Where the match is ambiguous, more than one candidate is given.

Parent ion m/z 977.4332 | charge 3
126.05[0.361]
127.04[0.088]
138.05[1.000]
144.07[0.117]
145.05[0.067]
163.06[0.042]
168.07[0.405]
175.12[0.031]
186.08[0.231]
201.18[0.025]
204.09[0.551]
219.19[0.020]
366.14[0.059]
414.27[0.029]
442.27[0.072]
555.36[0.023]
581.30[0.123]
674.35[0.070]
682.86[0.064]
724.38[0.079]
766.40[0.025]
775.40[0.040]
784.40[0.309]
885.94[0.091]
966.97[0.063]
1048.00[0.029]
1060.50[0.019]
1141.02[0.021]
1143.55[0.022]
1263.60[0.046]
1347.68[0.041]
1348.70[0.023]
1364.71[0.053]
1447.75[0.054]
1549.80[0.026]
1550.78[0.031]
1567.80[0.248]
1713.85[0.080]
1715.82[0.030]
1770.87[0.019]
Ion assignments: 175.12 is y1+ +R, 581.30 is y5+, 442.27 is b1+ +[+304.2054]-H, 555.36 is b2+ +L, 414.27 is a1+, 138.05 is HexNAc fragment oxonium, 144.07 is HexNAc fragment oxonium, 168.07 is HexNAc-2H2O oxonium, 186.08 is HexNAc-H2O oxonium, 204.09 is HexNAc oxonium, 366.14 is HexHexNAc oxonium, 682.86 is Y0++, 784.40 is Y1++, 885.94 is Y2++, 966.97 is Y3++, 1048.00 is Y4++, 1364.71 is Y0+, 1567.80 is Y1+, 1713.85 is Y1+Fuc+, 1770.87 is Y2+
Top candidate: [+304.2054]-HLN[+1565.5601]DTFSAR (prob. 0.90)
Theoretical neutral mass: 2929.2753 Da
Precursor error: +0.9 ppm
Intensity explained: 76%
Bonds covered: 4 of 8

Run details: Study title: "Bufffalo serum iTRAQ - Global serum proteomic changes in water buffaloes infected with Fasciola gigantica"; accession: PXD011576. The biological material was derived from Bos taurus. The study examines how infection with the liver fluke Fasciola gigantica changes the serum proteome of water buffaloes, in search of diagnostic biomarkers. Infected and mock-infected buffaloes were sampled at 3, 42 and 70 days post-infection, and pooled serum samples were compared by iTRAQ 8-plex labelling. Selected proteins were then validated by PRM. Conditions of this sample: material: serum; extract: abundant protein depletion (ProteoMiner), tryptic peptides. Protease: trypsin. Mass spectrometer: LTQ Orbitrap. Fragmentation method: HCD.